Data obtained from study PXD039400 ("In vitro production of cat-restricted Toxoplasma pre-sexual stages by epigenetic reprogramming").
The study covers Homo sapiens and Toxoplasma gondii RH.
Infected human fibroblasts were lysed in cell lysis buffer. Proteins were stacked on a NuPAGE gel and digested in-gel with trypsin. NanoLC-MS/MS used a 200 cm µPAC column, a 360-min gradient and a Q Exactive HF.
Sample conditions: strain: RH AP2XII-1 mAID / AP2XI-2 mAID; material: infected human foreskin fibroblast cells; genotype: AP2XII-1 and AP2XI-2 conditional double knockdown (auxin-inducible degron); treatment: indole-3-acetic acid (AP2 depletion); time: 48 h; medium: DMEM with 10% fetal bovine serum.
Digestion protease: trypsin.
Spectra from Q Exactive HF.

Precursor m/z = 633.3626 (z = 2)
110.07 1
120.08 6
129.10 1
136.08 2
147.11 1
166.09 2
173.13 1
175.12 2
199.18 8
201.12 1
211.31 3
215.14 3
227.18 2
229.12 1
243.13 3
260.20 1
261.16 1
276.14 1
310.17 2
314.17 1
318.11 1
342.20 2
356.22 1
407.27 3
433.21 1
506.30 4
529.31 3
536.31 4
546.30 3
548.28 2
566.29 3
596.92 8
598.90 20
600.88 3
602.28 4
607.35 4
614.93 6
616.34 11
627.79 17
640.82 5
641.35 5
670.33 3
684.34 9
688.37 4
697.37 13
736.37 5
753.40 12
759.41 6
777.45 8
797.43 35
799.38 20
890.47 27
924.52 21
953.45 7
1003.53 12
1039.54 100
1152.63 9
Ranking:
  IIDFGLAELFK (confidence 99%)
Modifications: none | Share of listed intensity explained: 39% | Protein match: non-specific serine/threonine protein kinase (BN1205_071120, V4YKE7) | Organism: Toxoplasma gondii | Order not fixed by the main ion series: G5-L6, L9-F10
Interpreted peaks:
* 1039.54 = y9
* 924.52 = y8
* 1152.63 = y10
* 777.45 = y7
* 199.18 = a2
* 120.08 = imm(F)
* 536.31 = y4
* 607.35 = y5
* 407.27 = y3
* 342.20 = b3
* 227.18 = b2
* 433.21 = internal IDFG
* 129.10 = y1-H2O
* 314.17 = internal LAE
* 147.11 = y1